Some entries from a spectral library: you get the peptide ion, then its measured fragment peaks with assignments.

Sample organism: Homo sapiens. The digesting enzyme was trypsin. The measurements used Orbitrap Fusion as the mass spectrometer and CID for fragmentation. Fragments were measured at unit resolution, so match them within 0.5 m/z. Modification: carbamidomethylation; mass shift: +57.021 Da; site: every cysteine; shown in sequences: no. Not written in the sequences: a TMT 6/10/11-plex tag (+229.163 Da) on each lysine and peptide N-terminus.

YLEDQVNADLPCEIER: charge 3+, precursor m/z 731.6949
803.31 | 100 "y6",
582.11 | 75 "b8^2",
639.64 | 62 "b9^2",
696.45 | 62,
804.56 | 60,
720.78 | 39,
489.60 | 31,
402.49 | 29,
878.21 | 27 "b5",
678.60 | 25,
977.31 | 25 "b6",
630.99 | 24,
546.62 | 22,
1031.16 | 20 "y8",
716.36 | 19,
710.92 | 19,
723.04 | 17,
714.17 | 17,
658.58 | 17 "y11^2",
719.10 | 17,
879.57 | 16,
609.15 | 15 "y10^2",
705.91 | 15 "y5",
655.95 | 14,
715.33 | 14,
717.62 | 13,
978.33 | 13 "b6 isotope",
916.24 | 13 "y7",
853.25 | 11,
1032.17 | 11 "y8 isotope",
1010.25 | 11 "b15^2",
376.15 | 11,
687.07 | 11,
1391.59 | 10 "b10 isotope",
1390.61 | 10 "b10",
635.30 | 10 "b3",
700.20 | 10,
417.31 | 9,
1277.38 | 9 "b9",
917.23 | 9 "y7 isotope",
1046.26 | 9,
1278.37 | 9 "b9 isotope",
1033.25 | 9,
649.34 | 8 "y11-H2O^2",
772.43 | 7,
923.27 | 6,
750.29 | 6 "b4",
691.39 | 6,
684.94 | 6,
982.97 | 6,
711.82 | 6,
1216.31 | 6 "y10",
909.19 | 6,
945.37 | 6 "b14^2",
632.98 | 6,
699.17 | 6,
918.37 | 6,
1026.82 | 6,
301.15 | 6,
622.01 | 5,
961.17 | 5,
859.85 | 5,
573.07 | 5,
636.40 | 5 "b3 isotope"
Assignment confidence: almost certain

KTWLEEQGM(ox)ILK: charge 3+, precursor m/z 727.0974
706.25 | 100,
700.35 | 17,
687.60 | 16 "b7^2",
861.46 | 16,
789.90 | 11 "b9^2",
716.07 | 11 "b8^2",
807.40 | 10,
623.74 | 10 "b6^2",
559.36 | 8,
489.48 | 8 "y2",
846.29 | 7 "b10^2",
757.91 | 6,
376.39 | 6 "y1",
692.08 | 6,
695.71 | 6,
903.00 | 5,
915.58 | 5,
602.56 | 5 "y3",
870.74 | 4,
1013.26 | 4,
606.13 | 4,
1011.97 | 4,
673.78 | 3,
742.46 | 3,
753.42 | 3,
646.67 | 3,
577.78 | 3,
494.67 | 3,
980.93 | 3,
979.94 | 3,
632.23 | 3,
709.67 | 3,
814.57 | 3,
806.21 | 2,
490.50 | 2 "y2 isotope",
743.46 | 2,
438.06 | 2,
718.60 | 2,
787.06 | 2,
685.44 | 2,
694.25 | 2,
873.18 | 2,
565.41 | 2,
682.71 | 2,
424.03 | 2,
671.31 | 2,
713.40 | 1,
689.72 | 1,
1011.03 | 1,
603.62 | 1 "y3 isotope",
712.47 | 1,
832.00 | 1,
609.50 | 1,
780.99 | 1,
749.27 | 1,
813.74 | 1,
711.57 | 1,
979.01 | 1,
545.16 | 1,
587.62 | 1,
917.30 | 1,
864.90 | 1,
714.44 | 1,
645.46 | 1
Assignment confidence: almost certain